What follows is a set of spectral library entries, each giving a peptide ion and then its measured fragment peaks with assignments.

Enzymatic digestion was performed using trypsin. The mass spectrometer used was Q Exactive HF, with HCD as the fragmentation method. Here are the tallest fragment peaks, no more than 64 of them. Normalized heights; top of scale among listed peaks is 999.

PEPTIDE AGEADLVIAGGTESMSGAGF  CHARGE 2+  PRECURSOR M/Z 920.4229
<102.0553, 152> imm(E)
<104.0532, 299> imm(M)
<120.0809, 547> imm(F)
<129.0659, 273> b2
<131.0703, 201>
<141.0657, 111>
<145.0607, 194> internal SG
<147.1014, 454>
<166.0862, 778> y1
<177.1020, 212>
<186.0874, 124> internal AGG
<187.0710, 219> internal GE
<201.0867, 111> internal EA
<213.1597, 120> internal LV
<216.0973, 272> internal GGT
<223.1075, 999> y2
<229.1181, 124> internal DL
<258.1088, 520> b3
<273.1188, 201> internal SGAG
<294.1440, 146> y3
<300.1550, 247> internal ADL
<327.1311, 105>
<328.1881, 152> internal DLV
<329.1461, 225> b4
<351.1657, 100> y4
<357.1776, 98>
<371.1909, 150>
<373.1348, 202> internal GEAD
<380.1551, 110>
<398.1665, 239>
<399.2232, 225> internal ADLV
<408.1517, 111>
<416.1668, 146>
<426.1612, 382> b5-H2O
<434.1677, 102>
<438.1973, 238> y5
<444.1714, 448> b5
<486.2184, 156>
<498.2182, 192>
<511.2521, 137>
<512.2346, 218>
<525.2301, 103>
<529.2609, 232> a6
<539.2446, 174> b6-H2O
<545.1976, 102>
<557.2554, 670> b6
<569.2403, 113> y6
<585.2886, 138>
<611.3143, 136>
<628.3309, 285> a7
<638.3215, 159> b7-H2O
<656.3267, 784> b7
<703.2708, 98>
<721.2811, 128>
<727.3638, 169>
<742.2802, 106>
<760.2906, 180>
<769.4081, 296> b8
<778.3002, 131>
<831.3249, 169>
<840.4467, 158> b9
<849.3315, 107>
<1071.4480, 109> y12
<1253.5930, 124> b14-H2O
Confidence in the match: 0.99

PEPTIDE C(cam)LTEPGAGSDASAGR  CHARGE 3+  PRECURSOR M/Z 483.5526
<101.0714, 186> internal GA-CO
<110.0719, 128>
<112.0872, 136> imm(R-NH3)
<115.0872, 185>
<117.0662, 171> internal GS-CO
<120.0812, 410>
<129.0659, 214> internal GA
<129.1026, 205>
<130.0866, 165>
<133.0435, 248> a1
<136.0759, 352>
<139.4310, 115>
<145.0611, 161> internal GS
<147.1126, 132>
<153.8169, 112>
<155.0815, 323> internal PG
<157.1337, 268>
<158.0925, 145> y1-NH3
<159.0769, 168> internal AS
<172.1075, 169>
<173.1277, 144>
<175.0721, 120> internal SD-CO
<175.1187, 435> y1
<177.1025, 177>
<183.0762, 127>
<183.5518, 129>
<185.1288, 142>
<198.0875, 139>
<200.1030, 290>
<201.1232, 143>
<203.0668, 183> internal SD
<203.1033, 185> internal TE-CO
<208.0693, 123>
<215.1138, 189> y2-NH3
<226.1175, 209> internal PGA
<229.0980, 144>
<230.1116, 121> internal ASA
<231.0962, 156> internal TE
<242.0752, 179>
<246.1272, 950> a2
<274.1212, 423> b2
<278.1308, 164>
<289.1585, 116>
<301.1364, 118>
<303.1775, 325> y3
<309.1570, 128>
<357.1588, 273> b3-H2O
<372.1508, 116>
<375.1702, 277> b3
<390.2092, 865> y4
<396.1460, 130>
<461.2462, 999> y5
<464.2188, 184> y11-H2O^2+
<485.1989, 195> internal PGAGSD
<486.1982, 251> b4-H2O
<504.2122, 255> b4
<576.2745, 713> y6
<658.2885, 183> b6
<659.3127, 190>
<663.3019, 226> y7
<720.3260, 602> y8
<766.3674, 189>
<865.0641, 149>
<1433.6174, 156>
Confidence in the match: 0.99

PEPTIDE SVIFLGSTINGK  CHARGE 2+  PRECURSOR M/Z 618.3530
<114.0914, 44>
<120.0809, 303> imm(F)
<120.0894, 21>
<129.1020, 57> y1-H2O
<130.0864, 35> y1-NH3
<136.0756, 41>
<147.1019, 22>
<147.1126, 47> y1
<159.1127, 999> a2
<187.1076, 990> b2
<187.1433, 36> internal TI-CO
<204.1336, 139> y2
<213.1595, 31> internal VI
<215.1388, 33> internal TI
<227.1762, 30>
<228.0973, 86> internal GST-H2O
<233.1645, 501> internal IF-CO
<246.1076, 44> internal GST
<255.1701, 108>
<256.1267, 23>
<261.1593, 347> internal IF
<282.1824, 54> b3-H2O
<283.1392, 43>
<300.1914, 608> b3
<301.1496, 114> y3-NH3
<313.1870, 34>
<316.1637, 23>
<318.1769, 429> y3
<323.1715, 29>
<330.1800, 78>
<331.1950, 20>
<341.1804, 71>
<348.1909, 23>
<359.1920, 37> internal LGST
<374.2463, 23> internal IFL
<402.2393, 27>
<414.2336, 33> y4-NH3
<419.2657, 52> a4
<429.2487, 66> b4-H2O
<431.2619, 137> y4
<444.2804, 28>
<447.2608, 96> b4
<470.2352, 20>
<472.2755, 25>
<488.2511, 24>
<532.3057, 82> y5
<583.3225, 26>
<591.3521, 24>
<596.3560, 24>
<601.3301, 39> y6-H2O
<640.3380, 21>
<641.3203, 22>
<658.3496, 64> y7-H2O
<659.3329, 67> y7-NH3
<676.3615, 812> y7
<771.4297, 36> y8-H2O
<772.4213, 57> y8-NH3
<789.4449, 511> y8
<897.5050, 21>
<900.4891, 20>
<918.4970, 21> y9-H2O
<919.4879, 47> y9-NH3
<936.5123, 485> y9
<1049.5938, 133> y10
Confidence in the match: 0.99

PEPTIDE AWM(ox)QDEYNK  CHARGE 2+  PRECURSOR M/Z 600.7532
<100.1733, 70>
<102.0555, 210> imm(E)
<102.8382, 65>
<112.4672, 74>
<129.1025, 833> y1-H2O
<130.0653, 250>
<130.0867, 197> y1-NH3
<132.0807, 612>
<136.0757, 361> imm(Y)
<147.1126, 439> y1
<151.9637, 78>
<155.0820, 127>
<159.0917, 497> imm(W)
<164.0774, 75>
<165.0694, 154>
<169.1333, 162>
<170.0602, 261>
<173.0919, 321>
<173.1283, 142>
<175.1187, 129>
<187.0866, 999>
<197.1272, 94>
<200.1409, 80>
<201.0866, 453>
<201.1233, 176>
<226.1190, 237>
<228.1343, 101>
<230.1286, 972> a2
<234.1436, 92>
<244.1309, 101> y2-NH3
<245.0752, 96> internal DE
<253.0971, 142>
<258.1234, 769> b2
<261.1560, 421> y2
<276.1011, 213> internal M(ox)Q
<356.2203, 78>
<359.4642, 66>
<373.2072, 431>
<391.1267, 148> internal M(ox)QD
<405.1598, 137> b3
<412.1136, 100>
<424.2200, 141> y3
<440.1937, 102> y7-CH4SO^2+
<472.1928, 103> y7^2+
<520.1739, 99>
<553.2592, 203> y4
<554.3500, 103>
<579.1401, 97>
<592.7792, 184>
<668.2841, 235> y5
<776.3519, 138>
<777.3662, 91>
<778.3409, 105> y6-H2O
<779.3187, 379> y6-NH3
<796.3402, 338> y6
<844.2856, 86>
<879.3840, 547> y7-CH4SO
<940.4279, 105>
<943.3777, 611> y7
Confidence in the match: 0.99